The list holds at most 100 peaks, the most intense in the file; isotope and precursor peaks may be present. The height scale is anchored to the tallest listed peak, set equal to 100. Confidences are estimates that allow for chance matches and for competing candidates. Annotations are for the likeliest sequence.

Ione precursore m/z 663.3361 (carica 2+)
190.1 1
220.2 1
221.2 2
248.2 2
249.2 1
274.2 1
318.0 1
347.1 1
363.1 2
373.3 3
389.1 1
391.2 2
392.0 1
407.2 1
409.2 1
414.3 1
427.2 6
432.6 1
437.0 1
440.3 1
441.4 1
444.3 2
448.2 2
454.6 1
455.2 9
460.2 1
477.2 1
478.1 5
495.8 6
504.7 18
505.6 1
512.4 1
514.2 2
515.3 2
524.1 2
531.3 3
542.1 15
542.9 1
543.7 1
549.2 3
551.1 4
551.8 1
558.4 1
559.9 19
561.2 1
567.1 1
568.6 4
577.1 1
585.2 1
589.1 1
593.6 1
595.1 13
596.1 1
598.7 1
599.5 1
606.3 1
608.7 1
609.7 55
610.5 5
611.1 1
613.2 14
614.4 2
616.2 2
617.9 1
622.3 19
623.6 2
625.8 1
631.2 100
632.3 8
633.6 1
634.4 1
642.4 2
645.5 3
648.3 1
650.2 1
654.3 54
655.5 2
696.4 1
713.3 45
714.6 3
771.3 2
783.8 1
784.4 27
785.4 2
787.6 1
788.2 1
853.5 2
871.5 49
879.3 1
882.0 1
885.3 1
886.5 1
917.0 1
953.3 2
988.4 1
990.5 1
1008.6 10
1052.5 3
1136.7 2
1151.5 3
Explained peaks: y3 +VVR = 373.3; y5 +AA = 515.3; y7 +PT = 713.3; y8 +A = 784.4; y9 +S = 871.5; y10 +H = 1008.6; y10 2+ = 504.7; y11 +Q = 1136.7; b3 +[Acetyl]-M[Oxidation]QH = 455.2; b4 +S = 542.1; b5 +A = 613.2; b10 = 1052.5; b11 +V = 1151.5; y10-H2O 2+ = 495.8; y11-H2O 2+ = 559.9; b5-H2O = 595.1; a4 = 514.2; p-H2O 2+ = 654.3; b5 M+1 = 614.4; y8 M+1 = 785.4
ID: [Acetyl]-M[Oxidation]QHSAPTAAVVR
Match confidence: very high
Other contenders: none close
Precursor mass error: +1.4 ppm; Share of listed intensity explained: 51%; Bonds covered: 9 of 11; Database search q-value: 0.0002; Protein match: DUF302 domain-containing protein (PAPYR_2858, A0ABQ8UTE0); Protein's organism: Paratrimastix pyriformis; Neutral mass: 1324.658 Da; Residues whose order the peaks leave open: P6-T7

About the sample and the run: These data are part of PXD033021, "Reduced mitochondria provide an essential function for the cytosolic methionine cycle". The sample was taken from Paratrimastix pyriformis. Sample conditions: material: cells; tmt channels: differential centrifugation subcellular fractions (LOPIT). Digestion enzyme: trypsin. Instrument used: Orbitrap Fusion. Fragmentation used: CID. Fragment tolerance: 0.5 m/z.